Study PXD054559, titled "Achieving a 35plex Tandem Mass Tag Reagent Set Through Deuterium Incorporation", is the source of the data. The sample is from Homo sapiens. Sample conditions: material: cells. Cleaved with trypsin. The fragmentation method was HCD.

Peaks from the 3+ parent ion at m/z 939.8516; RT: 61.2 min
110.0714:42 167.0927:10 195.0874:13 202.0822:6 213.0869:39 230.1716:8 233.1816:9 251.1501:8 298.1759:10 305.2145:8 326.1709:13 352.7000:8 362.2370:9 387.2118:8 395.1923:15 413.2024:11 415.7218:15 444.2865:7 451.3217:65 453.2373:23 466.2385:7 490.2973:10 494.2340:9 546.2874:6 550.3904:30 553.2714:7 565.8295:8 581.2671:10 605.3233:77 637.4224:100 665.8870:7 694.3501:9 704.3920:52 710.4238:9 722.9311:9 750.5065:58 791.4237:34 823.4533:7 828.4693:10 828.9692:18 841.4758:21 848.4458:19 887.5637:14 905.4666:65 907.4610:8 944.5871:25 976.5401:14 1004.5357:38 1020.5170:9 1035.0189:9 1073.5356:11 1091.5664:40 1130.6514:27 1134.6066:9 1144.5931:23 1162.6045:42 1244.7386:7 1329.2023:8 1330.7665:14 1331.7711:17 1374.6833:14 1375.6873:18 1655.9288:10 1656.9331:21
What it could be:
* (tmtpro)-GGADVSGGVSAPDISLGEGHLSVK(tmtpro) [0.99]
Chemical formula: C109[13C]14H203N29[15N]4O41 | Share of listed intensity explained: 79% | Cleavages seen: 19 of 23 | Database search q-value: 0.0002 | From protein: Neuroblast differentiation-associated protein AHNAK (AHNAK, Q09666) | Protein's organism: Homo sapiens | Precursor neutral mass: 2816.533 Da | Stretches of unproven order: G2-A3, P12-D13, S15-L16, G17-E18
Fragment matches:
y3	637.42
b4	605.32
b8	905.47
y1	451.32
y4	750.51
b5	704.39
immonium H	110.07
b11	1162.60
b10	1091.57
int(PD)	213.09
b9	1004.54
b6	791.42
y2	550.39
y8	1130.65
y6	944.59
b11-H2O	1144.59
b7	848.45
y13++ iso1	828.97
b13 iso1	1375.69
y10 iso1	1331.77
y17-H2O++	976.54
y5	887.56
b13	1374.68
y10	1330.77
int(GH)	195.09
int(PDI)	326.17
int(PDIS)	413.20
y13++	828.47
y13	1655.93
int(GH-CO)	167.09
b3	490.30
a11	1134.61
b1	362.24
intact tag	305.21
int(HL)	251.15
y8++	565.83
y5++	444.29
y10++	665.89
int(SGG)	202.08